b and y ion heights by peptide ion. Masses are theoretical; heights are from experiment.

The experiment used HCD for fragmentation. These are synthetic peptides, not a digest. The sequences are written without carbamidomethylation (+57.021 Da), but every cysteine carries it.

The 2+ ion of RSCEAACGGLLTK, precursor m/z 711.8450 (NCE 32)
147.113 42 y(1)
248.160 63 y(2)
361.245 33 y(3)
446.674 14 b(8)²⁺
475.184 27 b(9)²⁺
531.726 14 b(10)²⁺
638.792 17 b(12)²⁺
675.288 20 b(6)
835.319 12 b(7)
949.361 89 b(9)
1062.446 100 b(10)
1175.530 66 b(11)
1276.577 17 b(12)

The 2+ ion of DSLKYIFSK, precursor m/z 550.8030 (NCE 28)
147.113 100 y(1)
203.066 21 b(2)
234.145 58 y(2)
381.213 41 y(3)
393.231 20 y(6)²⁺
444.245 21 b(4)
449.773 35 y(7)²⁺
493.289 86 y(8)²⁺
607.309 30 b(5)
657.361 86 y(5)
720.393 43 b(6)
785.456 67 y(6)
867.461 27 b(7)
898.540 17 y(7)

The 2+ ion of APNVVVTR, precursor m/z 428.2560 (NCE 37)
169.097 19 b(2)
175.119 35 y(1)
237.655 1 y(4)²⁺
276.167 16 y(2)
283.140 9 b(3)
375.235 59 y(3)
382.208 2 b(4)
392.737 6 y(7)²⁺
474.303 89 y(4)
573.372 60 y(5)
687.415 100 y(6)
784.468 7 y(7)

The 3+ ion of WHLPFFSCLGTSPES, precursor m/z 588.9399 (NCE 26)
106.050 100 y(1)
324.146 54 b(2)
332.145 45 y(3)
341.179 13 b(5)²⁺
437.230 63 b(3)
458.229 15 b(7)²⁺
538.245 12 b(8)²⁺
594.787 19 b(9)²⁺
681.351 89 b(5)
690.330 19 y(7)
717.337 10 b(12)²⁺
828.419 44 b(6)
915.451 15 b(7)
937.393 11 y(9)
1075.482 20 b(8)

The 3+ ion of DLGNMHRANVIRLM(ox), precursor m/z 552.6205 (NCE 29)
166.053 4 y(1)
229.118 20 b(2)
279.137 1 y(2)
286.140 4 b(3)
400.183 3 b(4)
412.695 3 b(7)²⁺
448.214 2 b(8)²⁺
494.790 16 y(8)²⁺
505.235 4 b(9)²⁺
548.323 5 y(4)
554.769 2 b(10)²⁺
563.319 25 y(9)²⁺
628.839 20 y(10)²⁺
647.391 2 y(5)
668.282 1 b(6)
685.861 15 y(11)²⁺
689.362 1 b(12)²⁺
714.372 100 y(12)²⁺
761.434 2 y(6)
832.471 2 y(7)

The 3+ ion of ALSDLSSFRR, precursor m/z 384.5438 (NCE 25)
175.119 2 y(1)
185.128 6 b(2)
239.648 1 y(3)²⁺
272.160 1 b(3)
283.164 1 y(4)²⁺
326.680 1 y(5)²⁺
331.220 1 y(2)
383.222 26 y(6)²⁺
387.187 1 b(4)
440.735 6 y(7)²⁺
478.288 1 y(3)
484.251 100 y(8)²⁺
540.793 10 y(9)²⁺
565.320 1 y(4)
652.353 1 y(5)
765.437 1 y(6)
880.464 1 y(7)

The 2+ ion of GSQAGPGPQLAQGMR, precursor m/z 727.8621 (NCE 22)
175.119 20 y(1)
273.119 22 b(3)
344.156 29 b(4)
363.181 12 y(3)
401.178 37 b(5)
491.239 10 y(4)
527.777 76 y(10)²⁺
556.287 74 y(11)²⁺
562.277 18 y(5)
591.806 47 y(12)²⁺
655.835 22 y(13)²⁺
699.351 12 y(14)²⁺
900.472 22 y(8)
957.493 11 y(9)
964.485 12 b(11)
1054.546 100 y(10)
1092.543 19 b(12)
1111.568 59 y(11)
1182.605 12 y(12)

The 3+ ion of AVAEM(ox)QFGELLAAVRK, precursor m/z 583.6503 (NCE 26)
147.113 1 y(1)
171.113 20 b(2)
242.150 6 b(3)
272.682 1 y(5)²⁺
303.214 2 y(2)
329.224 2 y(6)²⁺
371.193 1 b(4)
385.766 2 y(7)²⁺
402.282 2 y(3)
473.319 5 y(4)
478.798 3 y(9)²⁺
544.357 11 y(5)
552.332 4 y(10)²⁺
616.362 9 y(11)²⁺
646.286 1 b(6)
657.441 5 y(6)
689.879 24 y(12)²⁺
754.401 22 y(13)²⁺
770.525 2 y(7)
789.919 100 y(14)²⁺
839.453 2 y(15)²⁺
899.567 1 y(8)
956.589 4 y(9)
979.419 3 b(9)
1092.503 1 b(10)
1103.657 1 y(10)
1231.716 1 y(11)

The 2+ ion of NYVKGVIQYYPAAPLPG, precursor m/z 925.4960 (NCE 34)
173.092 100 y(2)
278.114 6 b(2)
286.176 3 y(3)
377.182 5 b(3)
383.229 7 y(4)
451.758 3 b(8)²⁺
505.277 3 b(4)
622.356 3 y(7)
661.367 4 b(6)
902.509 5 b(8)
1065.573 5 b(9)
1228.636 9 b(10)